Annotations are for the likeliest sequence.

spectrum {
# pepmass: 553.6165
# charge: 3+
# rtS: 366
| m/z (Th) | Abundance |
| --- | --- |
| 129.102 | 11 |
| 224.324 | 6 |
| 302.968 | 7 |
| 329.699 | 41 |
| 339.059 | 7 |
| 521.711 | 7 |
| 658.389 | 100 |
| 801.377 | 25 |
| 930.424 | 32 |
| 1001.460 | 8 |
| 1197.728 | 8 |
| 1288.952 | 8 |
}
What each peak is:
658.389  y7
329.699  y7++
801.377  b8
930.424  b9 +E
1001.460  b10 +A
129.102  y1-H2O
Proposed sequence: KTGQEAGEEAPASAGKK
Confidence: low

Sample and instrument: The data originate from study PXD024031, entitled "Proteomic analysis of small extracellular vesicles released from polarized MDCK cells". Material from Canis lupus familiaris was analysed. The sample: strain: MDCK; material: small extracellular vesicles (100,000 g pellet) from conditioned medium; medium: culture medium without fetal bovine serum. Cleaved with trypsin. Instrument for these spectra: Q Exactive.